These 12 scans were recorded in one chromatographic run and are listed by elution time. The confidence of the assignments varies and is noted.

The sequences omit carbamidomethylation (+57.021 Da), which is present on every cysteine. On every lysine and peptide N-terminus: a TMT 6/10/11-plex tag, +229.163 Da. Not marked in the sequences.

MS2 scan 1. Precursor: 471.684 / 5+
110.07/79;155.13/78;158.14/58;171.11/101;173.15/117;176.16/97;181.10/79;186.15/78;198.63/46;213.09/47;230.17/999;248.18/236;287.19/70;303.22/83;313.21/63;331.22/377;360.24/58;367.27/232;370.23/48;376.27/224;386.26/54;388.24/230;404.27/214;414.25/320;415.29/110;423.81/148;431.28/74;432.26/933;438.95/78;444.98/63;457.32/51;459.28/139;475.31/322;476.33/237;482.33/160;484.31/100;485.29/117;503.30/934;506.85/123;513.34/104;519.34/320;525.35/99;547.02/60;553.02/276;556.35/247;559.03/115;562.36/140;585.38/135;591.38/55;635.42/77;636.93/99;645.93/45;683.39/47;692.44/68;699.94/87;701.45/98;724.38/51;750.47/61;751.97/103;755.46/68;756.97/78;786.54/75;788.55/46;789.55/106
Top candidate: TTAPTEGKS(+79.97)PLKK [strong, 90%] / TTAPT(+79.97)EGKSPLKK [very weak, 10%]
The doubt is over which residue is modified.
Fragment assignments, assuming the first: [(230.17, "whole tag"), (303.22, "a1"), (331.22, "b1"), (367.27, "y2²⁺"), (376.27, "y1"), (404.27, "a2"), (414.25, "b2-H2O"), (423.81, "y3²⁺"), (432.26, "b2"), (475.31, "a3"), (485.29, "b3-H2O"), (503.30, "b3"), (506.85, "y5-H3PO4²⁺"), (683.39, "b5-H2O")]

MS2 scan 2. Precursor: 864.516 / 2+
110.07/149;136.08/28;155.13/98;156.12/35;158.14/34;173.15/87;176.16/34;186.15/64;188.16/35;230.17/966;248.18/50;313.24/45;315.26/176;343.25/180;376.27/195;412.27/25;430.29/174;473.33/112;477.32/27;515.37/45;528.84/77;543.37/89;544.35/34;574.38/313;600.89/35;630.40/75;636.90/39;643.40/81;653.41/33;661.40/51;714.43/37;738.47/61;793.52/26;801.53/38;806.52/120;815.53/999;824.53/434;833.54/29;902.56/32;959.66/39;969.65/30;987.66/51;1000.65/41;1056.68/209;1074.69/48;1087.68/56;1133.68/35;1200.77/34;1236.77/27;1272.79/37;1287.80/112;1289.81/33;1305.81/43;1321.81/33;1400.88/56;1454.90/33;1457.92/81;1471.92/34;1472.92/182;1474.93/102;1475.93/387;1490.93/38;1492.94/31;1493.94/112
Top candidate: ISLSKS(+79.97)PTK [very strong, 99%]
Fragment assignments: [(230.17, "whole tag"), (315.26, "a1"), (343.25, "b1"), (376.27, "y1"), (412.27, "b2-H2O"), (430.29, "b2"), (477.32, "y2"), (515.37, "a3"), (528.84, "b6-H3PO4²⁺"), (543.37, "b3"), (544.35, "y6-H3PO4²⁺"), (574.38, "y3"), (600.89, "y7-H3PO4²⁺"), (630.40, "b4"), (643.40, "y4-H3PO4"), (815.53, "prec-H3PO4²⁺"), (959.66, "a5"), (969.65, "b5-H2O"), (987.66, "b5"), (1000.65, "y5-H3PO4"), (1056.68, "b6-H3PO4"), (1087.68, "y6-H3PO4"), (1200.77, "y7-H3PO4"), (1287.80, "y8-H3PO4")]

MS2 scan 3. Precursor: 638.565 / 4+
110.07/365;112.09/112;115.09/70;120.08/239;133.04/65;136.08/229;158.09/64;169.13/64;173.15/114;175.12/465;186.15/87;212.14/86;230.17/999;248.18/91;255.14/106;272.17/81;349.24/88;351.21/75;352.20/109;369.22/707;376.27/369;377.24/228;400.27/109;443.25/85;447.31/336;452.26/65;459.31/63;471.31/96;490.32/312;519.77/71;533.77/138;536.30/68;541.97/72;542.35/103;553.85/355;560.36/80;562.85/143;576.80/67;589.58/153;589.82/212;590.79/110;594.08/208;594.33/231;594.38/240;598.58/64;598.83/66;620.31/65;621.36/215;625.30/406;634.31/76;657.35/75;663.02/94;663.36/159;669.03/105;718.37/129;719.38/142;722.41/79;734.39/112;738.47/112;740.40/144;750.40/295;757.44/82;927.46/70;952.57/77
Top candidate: FLMECRNS(+79.97)PVTKT(+79.97)PPR [strong, 95%]
Fragment assignments: [(112.09, "immonium R-NH3"), (120.08, "immonium F"), (133.04, "immonium C(cam)"), (158.09, "y1-NH3"), (175.12, "y1"), (230.17, "whole tag"), (255.14, "y2-NH3"), (272.17, "y2"), (349.24, "a1"), (351.21, "y3-H2O"), (352.20, "y3-NH3"), (369.22, "y3"), (377.24, "b1"), (452.26, "y4-H3PO4"), (459.31, "int. TK"), (490.32, "b2"), (533.77, "b6²⁺"), (553.85, "y8-H3PO4²⁺"), (590.79, "b7²⁺"), (621.36, "b3"), (625.30, "b8-H3PO4²⁺"), (634.31, "prec-NH3⁴⁺"), (722.41, "a4"), (750.40, "b4")]

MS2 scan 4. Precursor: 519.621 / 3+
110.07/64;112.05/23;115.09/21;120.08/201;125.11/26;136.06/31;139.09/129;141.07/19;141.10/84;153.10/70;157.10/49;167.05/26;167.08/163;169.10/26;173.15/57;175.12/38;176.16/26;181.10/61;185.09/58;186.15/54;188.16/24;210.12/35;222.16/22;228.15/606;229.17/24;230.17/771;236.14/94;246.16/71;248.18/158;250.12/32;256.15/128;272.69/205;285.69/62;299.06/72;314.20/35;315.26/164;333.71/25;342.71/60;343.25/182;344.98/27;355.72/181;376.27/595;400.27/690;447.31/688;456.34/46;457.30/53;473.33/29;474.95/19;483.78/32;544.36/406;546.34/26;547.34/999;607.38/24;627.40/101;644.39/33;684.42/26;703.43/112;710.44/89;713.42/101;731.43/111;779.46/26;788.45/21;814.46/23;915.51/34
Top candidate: IGFPSTT(+79.97)PAK [strong, 95%]
Fragment assignments: [(120.08, "immonium F"), (141.10, "int. PA-CO"), (157.10, "int. PS-CO"), (167.08, "int. PS-H2O"), (169.10, "int. PA"), (185.09, "int. PS"), (230.17, "whole tag"), (272.69, "y3²⁺"), (314.20, "y4-H3PO4²⁺"), (315.26, "a1"), (343.25, "b1"), (376.27, "y1"), (400.27, "b2"), (447.31, "y2"), (544.36, "y3"), (547.34, "b3"), (627.40, "y4-H3PO4"), (644.39, "b4"), (703.43, "a5"), (713.42, "b5-H2O"), (731.43, "b5"), (814.46, "b6-H2O"), (915.51, "b7-H3PO4")]

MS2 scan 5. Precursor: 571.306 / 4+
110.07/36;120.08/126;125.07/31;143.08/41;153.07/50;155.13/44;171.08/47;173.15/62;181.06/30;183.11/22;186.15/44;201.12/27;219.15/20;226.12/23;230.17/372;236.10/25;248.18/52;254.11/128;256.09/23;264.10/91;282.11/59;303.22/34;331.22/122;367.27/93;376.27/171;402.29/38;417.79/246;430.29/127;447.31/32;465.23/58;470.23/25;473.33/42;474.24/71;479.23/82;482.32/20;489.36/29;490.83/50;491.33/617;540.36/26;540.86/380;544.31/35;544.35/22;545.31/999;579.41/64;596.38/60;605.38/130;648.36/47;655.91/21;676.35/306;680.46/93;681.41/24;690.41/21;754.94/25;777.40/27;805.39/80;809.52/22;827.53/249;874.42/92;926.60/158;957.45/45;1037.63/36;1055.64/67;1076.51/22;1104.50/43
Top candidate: TVDMES(+79.97)TEVFTKK [strong, 95%]
Fragment assignments: [(120.08, "immonium F"), (230.17, "whole tag"), (303.22, "a1"), (331.22, "b1"), (367.27, "y2²⁺"), (376.27, "y1"), (402.29, "a2"), (417.79, "y3²⁺"), (430.29, "b2"), (482.32, "y4-H2O²⁺"), (491.33, "y4²⁺"), (540.86, "y5²⁺"), (545.31, "b3"), (596.38, "y6-H2O²⁺"), (605.38, "y6²⁺"), (648.36, "a4"), (655.91, "y7²⁺"), (676.35, "b4"), (690.41, "y8-H3PO4²⁺"), (754.94, "y9-H3PO4²⁺"), (777.40, "a5"), (805.39, "b5"), (874.42, "b6-H3PO4"), (1104.50, "b8-H3PO4")]

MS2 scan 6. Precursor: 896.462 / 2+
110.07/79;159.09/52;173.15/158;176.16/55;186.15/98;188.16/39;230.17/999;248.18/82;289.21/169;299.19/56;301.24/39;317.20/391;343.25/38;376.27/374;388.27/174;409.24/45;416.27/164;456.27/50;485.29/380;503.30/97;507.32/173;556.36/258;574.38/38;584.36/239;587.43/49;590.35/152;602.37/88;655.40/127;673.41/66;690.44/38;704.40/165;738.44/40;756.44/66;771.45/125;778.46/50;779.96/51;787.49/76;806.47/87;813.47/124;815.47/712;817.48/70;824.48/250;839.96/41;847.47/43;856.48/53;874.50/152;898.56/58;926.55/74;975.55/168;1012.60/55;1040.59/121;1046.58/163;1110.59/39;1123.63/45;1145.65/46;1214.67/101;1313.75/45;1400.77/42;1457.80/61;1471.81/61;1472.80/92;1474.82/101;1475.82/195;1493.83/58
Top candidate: SVSVAT(+79.97)GLNM(+15.99)MK [strong, 90%] / SVS(+79.97)VATGLNM(+15.99)MK [very weak, 5%]
The doubt is over which residue is modified.
Fragment assignments, assuming the first: [(230.17, "whole tag"), (289.21, "a1"), (317.20, "b1"), (376.27, "y1"), (388.27, "a2"), (416.27, "b2"), (485.29, "b3-H2O"), (503.30, "b3"), (507.32, "y2"), (574.38, "a4"), (584.36, "b4-H2O"), (590.35, "y3-CH4SO"), (602.37, "b4"), (655.40, "b5-H2O"), (673.41, "b5"), (704.40, "y4-CH4SO"), (756.44, "b6-H3PO4"), (813.47, "b7-H3PO4"), (817.48, "y5-CH4SO"), (847.47, "prec-H3PO4²⁺"), (874.50, "y6-CH4SO"), (926.55, "b8-H3PO4"), (1040.59, "b9-H3PO4")]

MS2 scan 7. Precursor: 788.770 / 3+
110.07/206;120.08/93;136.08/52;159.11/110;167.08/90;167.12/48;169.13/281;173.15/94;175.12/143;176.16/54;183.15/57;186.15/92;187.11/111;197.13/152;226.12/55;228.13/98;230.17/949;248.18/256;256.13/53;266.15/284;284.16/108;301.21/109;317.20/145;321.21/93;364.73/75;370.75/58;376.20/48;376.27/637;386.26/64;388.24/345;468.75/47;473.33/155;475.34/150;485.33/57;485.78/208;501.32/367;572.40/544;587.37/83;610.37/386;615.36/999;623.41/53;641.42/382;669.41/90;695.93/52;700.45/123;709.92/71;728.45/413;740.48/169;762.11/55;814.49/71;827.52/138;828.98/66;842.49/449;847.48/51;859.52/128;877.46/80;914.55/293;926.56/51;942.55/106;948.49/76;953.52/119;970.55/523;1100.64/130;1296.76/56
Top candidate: SALNLNQPVSVSSVS(+79.97)PVK [very strong, 99%]
Fragment assignments: [(159.11, "int. VS-CO"), (169.13, "int. PV-CO"), (187.11, "int. VS"), (197.13, "int. PV"), (226.12, "int. QP"), (228.13, "int. LN"), (230.17, "whole tag"), (266.15, "int. PVS-H2O"), (284.16, "int. PVS"), (317.20, "b1"), (321.21, "y4-H3PO4²⁺"), (370.75, "y5-H3PO4²⁺"), (376.27, "y1"), (388.24, "b2"), (473.33, "a3"), (475.34, "y2"), (501.32, "b3"), (572.40, "y3"), (587.37, "a4"), (615.36, "b4"), (641.42, "y4-H3PO4"), (700.45, "a5"), (728.45, "b5"), (740.48, "y5-H3PO4"), (814.49, "a6"), (827.52, "y6-H3PO4"), (842.49, "b6"), (914.55, "y7-H3PO4"), (942.55, "a7"), (953.52, "b7-NH3"), (970.55, "b7"), (1100.64, "y9-H3PO4"), (1296.76, "y11-H3PO4")]

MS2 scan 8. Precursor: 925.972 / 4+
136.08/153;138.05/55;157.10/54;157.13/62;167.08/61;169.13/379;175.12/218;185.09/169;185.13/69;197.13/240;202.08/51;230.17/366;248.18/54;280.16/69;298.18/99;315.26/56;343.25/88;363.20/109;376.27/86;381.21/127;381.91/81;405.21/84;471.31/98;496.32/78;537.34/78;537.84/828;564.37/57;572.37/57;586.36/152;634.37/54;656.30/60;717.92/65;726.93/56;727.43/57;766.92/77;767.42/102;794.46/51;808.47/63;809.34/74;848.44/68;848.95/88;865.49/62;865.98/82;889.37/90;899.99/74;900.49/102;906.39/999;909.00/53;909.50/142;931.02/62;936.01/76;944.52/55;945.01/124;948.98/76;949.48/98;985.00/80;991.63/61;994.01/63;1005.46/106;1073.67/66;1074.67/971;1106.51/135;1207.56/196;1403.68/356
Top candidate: LQYKT(+79.97)PPPSYNSALAQPVTTVPSMGETER [very strong, 99%]
Fragment assignments: [(136.08, "immonium Y"), (157.10, "int. PS-CO"), (157.13, "int. AL-CO"), (167.08, "int. PS-H2O"), (169.13, "int. PV-CO"), (175.12, "y1"), (185.09, "int. PS"), (185.13, "int. AL"), (197.13, "int. PV"), (202.08, "int. NS"), (230.17, "whole tag"), (280.16, "int. PVT-H2O"), (298.18, "int. PVT"), (315.26, "a1"), (343.25, "b1"), (405.21, "y3"), (471.31, "b2"), (496.32, "b4²⁺"), (537.84, "b5-H3PO4²⁺"), (586.36, "b6-H3PO4²⁺"), (634.37, "b3"), (656.30, "int. PPPSYN"), (726.93, "b9-H3PO4²⁺"), (727.43, "b9-H3PO4²⁺ isotope"), (766.92, "b9-H2O²⁺"), (767.42, "b9-H2O²⁺ isotope"), (808.47, "b10-H3PO4²⁺"), (809.34, "y7"), (848.44, "b10-H2O²⁺"), (848.95, "b10-H2O²⁺ isotope"), (865.49, "b11-H3PO4²⁺"), (865.98, "b11-H3PO4²⁺ isotope"), (889.37, "y8-NH3"), (906.39, "y8"), (909.00, "b12-H3PO4²⁺"), (944.52, "b13-H3PO4²⁺"), (948.98, "b12-H2O²⁺"), (949.48, "b12-H2O²⁺ isotope"), (985.00, "b13-NH3²⁺"), (991.63, "b4"), (1005.46, "y9"), (1074.67, "b5-H3PO4"), (1106.51, "y10"), (1207.56, "y11"), (1403.68, "y13")]

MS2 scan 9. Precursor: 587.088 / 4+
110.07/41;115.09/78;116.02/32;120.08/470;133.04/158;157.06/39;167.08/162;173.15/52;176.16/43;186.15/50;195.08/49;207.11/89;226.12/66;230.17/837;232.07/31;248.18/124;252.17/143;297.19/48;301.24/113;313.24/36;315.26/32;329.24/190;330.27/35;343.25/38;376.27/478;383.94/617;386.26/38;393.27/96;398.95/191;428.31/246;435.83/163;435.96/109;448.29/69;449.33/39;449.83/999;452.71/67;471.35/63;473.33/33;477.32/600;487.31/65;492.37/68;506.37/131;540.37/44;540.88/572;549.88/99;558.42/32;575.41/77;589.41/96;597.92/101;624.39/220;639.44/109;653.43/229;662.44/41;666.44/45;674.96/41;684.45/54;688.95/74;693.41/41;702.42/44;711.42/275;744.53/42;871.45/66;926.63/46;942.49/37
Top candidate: VVIKLS(+79.97)PQACSFTK [very strong, 99%]
Fragment assignments: [(120.08, "immonium F"), (133.04, "immonium C(cam)"), (226.12, "int. PQ"), (230.17, "whole tag"), (232.07, "int. AC"), (301.24, "a1"), (329.24, "b1"), (376.27, "y1"), (428.31, "b2"), (449.83, "b4²⁺"), (471.35, "int. IK"), (477.32, "y2"), (506.37, "b5²⁺"), (540.88, "b6-H3PO4²⁺"), (589.41, "b7-H3PO4²⁺"), (624.39, "y3"), (653.43, "b8-H3PO4²⁺"), (688.95, "b9-H3PO4²⁺"), (693.41, "y4-H2O"), (702.42, "b8²⁺"), (711.42, "y4"), (871.45, "y5"), (942.49, "y6")]

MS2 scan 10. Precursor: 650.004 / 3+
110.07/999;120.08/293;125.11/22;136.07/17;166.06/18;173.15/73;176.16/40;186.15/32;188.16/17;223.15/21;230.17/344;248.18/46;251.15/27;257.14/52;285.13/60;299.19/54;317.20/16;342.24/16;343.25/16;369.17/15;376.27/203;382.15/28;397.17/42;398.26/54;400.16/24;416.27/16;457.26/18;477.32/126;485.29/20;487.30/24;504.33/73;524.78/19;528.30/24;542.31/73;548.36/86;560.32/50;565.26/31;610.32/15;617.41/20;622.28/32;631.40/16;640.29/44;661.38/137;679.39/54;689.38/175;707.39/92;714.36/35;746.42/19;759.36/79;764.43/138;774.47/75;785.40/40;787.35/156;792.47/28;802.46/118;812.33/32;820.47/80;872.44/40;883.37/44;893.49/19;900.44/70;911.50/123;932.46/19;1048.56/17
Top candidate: S(+79.97)VSGFLHFDTATK [strong, 85%] / SVS(+79.97)GFLHFDTATK [very weak, 15%]
The doubt is over which residue is modified.
Fragment assignments, assuming the first: [(110.07, "immonium H"), (120.08, "immonium F"), (223.15, "int. LH-CO"), (230.17, "whole tag"), (251.15, "int. LH"), (257.14, "int. HF-CO"), (285.13, "int. HF"), (369.17, "a1"), (376.27, "y1"), (397.17, "b1"), (398.26, "b2-H3PO4"), (400.16, "int. HFD"), (477.32, "y2"), (485.29, "b3-H3PO4"), (524.78, "y7²⁺"), (542.31, "b4-H3PO4"), (548.36, "y3"), (565.26, "b3-H2O"), (622.28, "b4-H2O"), (631.40, "y4-H2O"), (640.29, "b4"), (689.38, "b5-H3PO4"), (746.42, "y5-H2O"), (759.36, "a5"), (764.43, "y5"), (787.35, "b5"), (802.46, "b6-H3PO4"), (872.44, "a6"), (893.49, "y6-H2O"), (900.44, "b6"), (911.50, "y6"), (1048.56, "y7")]

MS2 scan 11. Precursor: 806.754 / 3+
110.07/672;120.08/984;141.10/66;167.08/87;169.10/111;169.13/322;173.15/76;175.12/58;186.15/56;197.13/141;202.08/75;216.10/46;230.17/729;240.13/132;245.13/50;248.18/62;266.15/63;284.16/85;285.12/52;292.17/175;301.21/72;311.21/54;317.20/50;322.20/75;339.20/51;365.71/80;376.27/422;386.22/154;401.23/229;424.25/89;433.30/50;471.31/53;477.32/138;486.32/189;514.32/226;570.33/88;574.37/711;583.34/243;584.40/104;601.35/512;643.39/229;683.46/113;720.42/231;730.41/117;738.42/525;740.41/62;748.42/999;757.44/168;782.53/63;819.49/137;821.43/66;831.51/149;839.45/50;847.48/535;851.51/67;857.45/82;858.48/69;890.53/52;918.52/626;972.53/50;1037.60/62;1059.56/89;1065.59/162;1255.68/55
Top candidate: GNISFVAFPVSNTNS(+79.97)PTK [very strong, 99%]
Fragment assignments: [(120.08, "immonium F"), (169.13, "int. PV-CO"), (197.13, "int. PV"), (202.08, "int. SN"), (216.10, "int. NT"), (230.17, "whole tag"), (245.13, "int. FP"), (266.15, "int. PVS-H2O"), (284.16, "int. PVS"), (322.20, "y4-H3PO4²⁺"), (376.27, "y1"), (401.23, "b2"), (477.32, "y2"), (486.32, "a3"), (514.32, "b3"), (574.37, "y3"), (583.34, "b4-H2O"), (601.35, "b4"), (643.39, "y4-H3PO4"), (720.42, "a5"), (730.41, "b5-H2O"), (748.42, "b5"), (757.44, "y5-H3PO4"), (819.49, "a6"), (847.48, "b6"), (858.48, "y6-H3PO4"), (890.53, "a7"), (918.52, "b7"), (972.53, "y7-H3PO4"), (1037.60, "a8"), (1059.56, "y8-H3PO4"), (1065.59, "b8"), (1255.68, "y10-H3PO4")]

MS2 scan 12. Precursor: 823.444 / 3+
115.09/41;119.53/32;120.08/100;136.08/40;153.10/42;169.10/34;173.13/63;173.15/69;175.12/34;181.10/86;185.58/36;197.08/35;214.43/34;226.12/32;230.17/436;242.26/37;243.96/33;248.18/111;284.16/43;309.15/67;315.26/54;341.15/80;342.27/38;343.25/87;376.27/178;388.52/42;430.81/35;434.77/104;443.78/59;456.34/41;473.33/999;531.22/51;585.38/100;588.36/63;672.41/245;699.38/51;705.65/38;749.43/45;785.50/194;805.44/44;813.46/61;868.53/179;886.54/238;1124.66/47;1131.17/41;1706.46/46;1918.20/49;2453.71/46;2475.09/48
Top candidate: ILESITVSSLMAT(+79.97)PQDPK [moderate, 70%] / ILESITVS(+79.97)SLMATPQDPK [very weak, 15%] / ILESITVSS(+79.97)LMATPQDPK [very weak, 10%]
The doubt is over which residue is modified.
Fragment assignments, assuming the first: [(226.12, "int. PQ"), (230.17, "whole tag"), (315.26, "a1"), (341.15, "int. PQD"), (343.25, "b1"), (376.27, "y1"), (456.34, "b2"), (473.33, "y2"), (585.38, "b3"), (588.36, "y3"), (672.41, "b4"), (699.38, "y4-NH3"), (785.50, "b5"), (813.46, "y5"), (868.53, "b6-H2O"), (886.54, "b6")]

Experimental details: The sample originates from Homo sapiens. The study asks how pancreatic cancer cells adapt to pharmacologic inhibition of the amino acid transporter LAT1. MIA PaCa-2 cells were treated with the LAT1 inhibitor JPH203, and a second experiment combined it with the AKT inhibitor MK-2206. Each experiment is one TMT-multiplexed set: the phosphoproteomics set was enriched by IMAC and run as several fractions, and the combination set was run as two runs. The peptides result from digestion with trypsin. Data acquired on Q Exactive.